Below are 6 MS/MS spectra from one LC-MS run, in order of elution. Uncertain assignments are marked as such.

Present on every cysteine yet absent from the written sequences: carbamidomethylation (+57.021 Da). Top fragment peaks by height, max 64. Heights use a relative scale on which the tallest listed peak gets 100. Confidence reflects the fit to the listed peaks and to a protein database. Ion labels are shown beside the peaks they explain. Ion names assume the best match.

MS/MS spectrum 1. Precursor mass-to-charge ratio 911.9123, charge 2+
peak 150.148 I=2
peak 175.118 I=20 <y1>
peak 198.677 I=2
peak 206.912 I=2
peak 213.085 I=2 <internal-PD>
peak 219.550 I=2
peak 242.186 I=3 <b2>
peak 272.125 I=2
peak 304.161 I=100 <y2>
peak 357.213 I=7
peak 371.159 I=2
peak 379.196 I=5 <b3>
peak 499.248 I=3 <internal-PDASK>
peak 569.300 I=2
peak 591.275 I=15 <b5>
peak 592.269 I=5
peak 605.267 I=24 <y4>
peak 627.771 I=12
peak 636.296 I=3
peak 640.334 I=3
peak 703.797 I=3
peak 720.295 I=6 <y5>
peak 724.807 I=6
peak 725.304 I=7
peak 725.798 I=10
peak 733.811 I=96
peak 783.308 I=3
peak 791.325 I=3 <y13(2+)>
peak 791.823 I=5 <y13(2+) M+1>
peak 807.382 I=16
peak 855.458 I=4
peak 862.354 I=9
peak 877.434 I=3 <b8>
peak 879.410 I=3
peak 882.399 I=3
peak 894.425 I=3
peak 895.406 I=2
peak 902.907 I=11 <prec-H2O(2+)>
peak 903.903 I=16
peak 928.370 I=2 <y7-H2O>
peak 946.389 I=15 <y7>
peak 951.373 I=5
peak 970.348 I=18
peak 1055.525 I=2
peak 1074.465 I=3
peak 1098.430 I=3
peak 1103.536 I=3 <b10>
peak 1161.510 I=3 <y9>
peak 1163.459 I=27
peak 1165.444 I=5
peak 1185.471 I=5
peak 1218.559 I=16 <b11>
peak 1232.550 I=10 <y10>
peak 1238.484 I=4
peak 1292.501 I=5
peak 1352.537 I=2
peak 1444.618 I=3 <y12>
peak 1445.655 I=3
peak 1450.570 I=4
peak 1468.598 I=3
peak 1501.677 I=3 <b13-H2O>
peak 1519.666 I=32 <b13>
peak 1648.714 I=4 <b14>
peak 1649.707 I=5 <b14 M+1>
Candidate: IKDPDASKPEDWDER with a sodium ion in place of a proton (+21.982 Da); the site is not settled, 90%
Protein match: Calreticulin (CALR, P27797)
Position in protein: 208-222

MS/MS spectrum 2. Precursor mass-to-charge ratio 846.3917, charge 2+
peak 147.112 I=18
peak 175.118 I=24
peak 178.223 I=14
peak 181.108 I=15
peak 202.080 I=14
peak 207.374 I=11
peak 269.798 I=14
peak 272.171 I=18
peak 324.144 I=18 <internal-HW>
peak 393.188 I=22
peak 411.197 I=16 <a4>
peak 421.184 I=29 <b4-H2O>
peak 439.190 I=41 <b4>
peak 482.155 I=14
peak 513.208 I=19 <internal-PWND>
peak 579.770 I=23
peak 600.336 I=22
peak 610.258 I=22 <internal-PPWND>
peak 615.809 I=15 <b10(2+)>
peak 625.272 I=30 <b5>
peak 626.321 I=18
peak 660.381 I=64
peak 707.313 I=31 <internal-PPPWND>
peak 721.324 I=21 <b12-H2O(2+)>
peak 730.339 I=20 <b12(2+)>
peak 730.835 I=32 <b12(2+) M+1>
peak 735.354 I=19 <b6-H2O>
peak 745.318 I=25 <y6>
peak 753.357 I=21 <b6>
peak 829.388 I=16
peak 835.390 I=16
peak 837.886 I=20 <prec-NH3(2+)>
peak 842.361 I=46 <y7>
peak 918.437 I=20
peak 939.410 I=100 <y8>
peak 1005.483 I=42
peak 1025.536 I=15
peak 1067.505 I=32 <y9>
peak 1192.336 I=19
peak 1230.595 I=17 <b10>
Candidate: ETAHWKPPPWNDVD, 99%
Matched intensity: 58%
Cleavages seen: 7 of 13
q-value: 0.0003
Protein match: NADH dehydrogenase [ubiquinone] iron-sulfur protein 2, mitochondrial (NDUFS2, O75306)
Position in protein: 57-70
Cleavage: one end was not made by the enzyme

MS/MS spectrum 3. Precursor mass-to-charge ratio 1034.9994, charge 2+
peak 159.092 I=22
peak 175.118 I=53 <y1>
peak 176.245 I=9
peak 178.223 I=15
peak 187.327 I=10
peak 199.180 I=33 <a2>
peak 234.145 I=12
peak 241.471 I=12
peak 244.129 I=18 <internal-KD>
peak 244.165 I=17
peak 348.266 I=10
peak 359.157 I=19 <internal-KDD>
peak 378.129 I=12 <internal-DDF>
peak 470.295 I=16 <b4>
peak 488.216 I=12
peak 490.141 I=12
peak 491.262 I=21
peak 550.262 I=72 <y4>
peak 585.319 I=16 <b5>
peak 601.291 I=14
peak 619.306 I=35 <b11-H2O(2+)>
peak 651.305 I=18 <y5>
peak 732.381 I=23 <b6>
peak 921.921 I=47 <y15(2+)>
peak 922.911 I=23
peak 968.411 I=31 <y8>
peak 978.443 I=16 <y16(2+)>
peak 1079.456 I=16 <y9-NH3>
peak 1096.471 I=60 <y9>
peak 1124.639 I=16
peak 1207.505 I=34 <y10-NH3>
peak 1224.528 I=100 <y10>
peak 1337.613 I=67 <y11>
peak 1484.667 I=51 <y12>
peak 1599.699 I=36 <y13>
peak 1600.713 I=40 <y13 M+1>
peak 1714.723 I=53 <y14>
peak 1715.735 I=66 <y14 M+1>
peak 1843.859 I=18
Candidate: LIKDDFLQQN(-nh3)GYTPYDR, 65%; alternatively something unlisted, 35%

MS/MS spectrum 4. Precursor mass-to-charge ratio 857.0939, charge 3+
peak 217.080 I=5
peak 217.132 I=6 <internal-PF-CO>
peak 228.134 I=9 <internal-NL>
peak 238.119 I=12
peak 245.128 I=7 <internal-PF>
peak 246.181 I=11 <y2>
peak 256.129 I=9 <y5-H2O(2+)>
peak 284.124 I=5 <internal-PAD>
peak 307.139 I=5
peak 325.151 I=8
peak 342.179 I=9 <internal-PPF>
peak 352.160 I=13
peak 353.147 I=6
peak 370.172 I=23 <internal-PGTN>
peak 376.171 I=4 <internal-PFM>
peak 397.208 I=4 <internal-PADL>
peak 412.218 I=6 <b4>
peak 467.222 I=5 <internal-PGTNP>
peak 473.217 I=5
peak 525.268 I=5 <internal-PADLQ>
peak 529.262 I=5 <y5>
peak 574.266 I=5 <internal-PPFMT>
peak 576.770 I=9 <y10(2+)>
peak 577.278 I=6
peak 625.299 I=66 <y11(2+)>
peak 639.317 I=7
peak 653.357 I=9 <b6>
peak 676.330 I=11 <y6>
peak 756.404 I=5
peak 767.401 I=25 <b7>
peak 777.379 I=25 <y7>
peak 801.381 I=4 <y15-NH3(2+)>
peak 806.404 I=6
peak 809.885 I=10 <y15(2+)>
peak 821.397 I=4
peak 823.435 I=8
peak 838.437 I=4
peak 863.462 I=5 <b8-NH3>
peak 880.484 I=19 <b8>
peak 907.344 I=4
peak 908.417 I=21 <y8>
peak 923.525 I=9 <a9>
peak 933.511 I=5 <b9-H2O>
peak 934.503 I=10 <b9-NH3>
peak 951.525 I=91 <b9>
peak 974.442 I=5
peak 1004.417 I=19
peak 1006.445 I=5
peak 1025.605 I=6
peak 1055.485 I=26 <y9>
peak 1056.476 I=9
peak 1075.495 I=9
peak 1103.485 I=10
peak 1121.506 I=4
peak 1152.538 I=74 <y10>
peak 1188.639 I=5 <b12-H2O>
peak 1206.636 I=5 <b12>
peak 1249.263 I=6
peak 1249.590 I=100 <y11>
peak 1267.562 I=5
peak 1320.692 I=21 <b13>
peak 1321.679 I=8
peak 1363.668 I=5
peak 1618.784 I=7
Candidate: KPADLQNLAPGTNPPFMTFD(-h2o)GEVK, 70%; alternatively KPADLQNLAPGTNPPFMTFDGE(-h2o)VK, 15%; alternatively something unlisted, 15%
The doubt is over which residue is modified.
Protein match: Chloride intracellular channel protein 6 (CLIC6, Q96NY7)
Position in protein: 514-537

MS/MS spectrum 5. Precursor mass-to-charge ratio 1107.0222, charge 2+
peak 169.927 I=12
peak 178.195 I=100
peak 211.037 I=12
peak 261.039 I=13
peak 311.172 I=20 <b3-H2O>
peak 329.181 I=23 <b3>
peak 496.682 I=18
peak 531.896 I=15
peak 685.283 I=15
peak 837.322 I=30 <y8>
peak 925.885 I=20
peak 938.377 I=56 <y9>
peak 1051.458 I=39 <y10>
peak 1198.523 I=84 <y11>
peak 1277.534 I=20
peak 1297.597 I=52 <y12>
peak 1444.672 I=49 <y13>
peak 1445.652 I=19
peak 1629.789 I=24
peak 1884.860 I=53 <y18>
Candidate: QSLPASNAFVFITGCD(-h2o)SGFGR, 30%; alternatively QSLPASNAFVFITGCDS(-h2o)GFGR, 5%; alternatively something unlisted, 65%
The doubt is over which residue is modified.

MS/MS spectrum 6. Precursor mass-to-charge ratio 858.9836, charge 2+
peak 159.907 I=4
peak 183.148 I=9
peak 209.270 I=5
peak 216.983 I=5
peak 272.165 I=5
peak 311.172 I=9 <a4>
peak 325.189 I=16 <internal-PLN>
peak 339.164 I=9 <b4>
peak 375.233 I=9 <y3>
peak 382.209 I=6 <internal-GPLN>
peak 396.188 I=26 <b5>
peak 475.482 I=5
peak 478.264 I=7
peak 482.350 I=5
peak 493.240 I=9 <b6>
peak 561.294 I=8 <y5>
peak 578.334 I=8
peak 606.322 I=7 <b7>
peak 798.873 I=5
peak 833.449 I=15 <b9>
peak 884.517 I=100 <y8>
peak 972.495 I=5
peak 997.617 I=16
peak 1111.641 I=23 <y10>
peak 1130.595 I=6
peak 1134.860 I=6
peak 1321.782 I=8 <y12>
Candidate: (pyro)-EGGLGPLNIPLLADVTR, 70%; alternatively something unlisted, 30%

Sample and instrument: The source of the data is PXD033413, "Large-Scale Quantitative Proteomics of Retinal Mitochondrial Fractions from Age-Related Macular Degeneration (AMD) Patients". The sample originates from Homo sapiens. The sample: material: retinal pigment epithelium, organelle-enriched fraction; clinical group: early AMD (Minnesota Grading System stage 2). Protein digestion was performed with trypsin. Instrument = Orbitrap Fusion Lumos.